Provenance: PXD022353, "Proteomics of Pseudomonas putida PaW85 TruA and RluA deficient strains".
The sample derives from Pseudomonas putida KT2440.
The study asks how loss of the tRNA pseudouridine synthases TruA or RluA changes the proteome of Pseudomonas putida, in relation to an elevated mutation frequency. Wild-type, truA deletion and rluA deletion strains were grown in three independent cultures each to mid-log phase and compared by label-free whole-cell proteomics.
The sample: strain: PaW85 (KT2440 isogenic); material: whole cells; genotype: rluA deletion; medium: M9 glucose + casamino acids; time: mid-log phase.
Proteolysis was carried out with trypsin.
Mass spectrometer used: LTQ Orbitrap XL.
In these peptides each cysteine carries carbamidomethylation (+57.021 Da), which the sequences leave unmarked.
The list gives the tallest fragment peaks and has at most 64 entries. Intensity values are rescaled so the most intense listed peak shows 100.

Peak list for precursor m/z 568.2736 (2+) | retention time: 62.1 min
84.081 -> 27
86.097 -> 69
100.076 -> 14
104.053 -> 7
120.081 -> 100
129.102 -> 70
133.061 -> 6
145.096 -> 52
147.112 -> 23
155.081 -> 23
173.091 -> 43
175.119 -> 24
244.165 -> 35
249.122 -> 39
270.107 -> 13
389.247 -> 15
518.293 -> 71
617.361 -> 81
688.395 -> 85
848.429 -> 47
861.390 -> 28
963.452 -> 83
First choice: ATDCAVETIR
Probability correct: 99%
Modified residues: only the fixed ones
Elemental formula: C45H78N14O18S
Intensity explained: 63%
Protein: Transcriptional regulator, MerR family (PP_5140, Q88CP0)
Residues: 9-18
Ion assignments: 86.10 imm(L/I), 145.10 a2+, 155.08 b2-H2O+, 173.09 b2+, 175.12 y1+, 270.11 b3-H2O+, 389.25 y3+, 518.29 y4+, 617.36 y5+, 688.40 y6+, 848.43 y7+, 963.45 y8+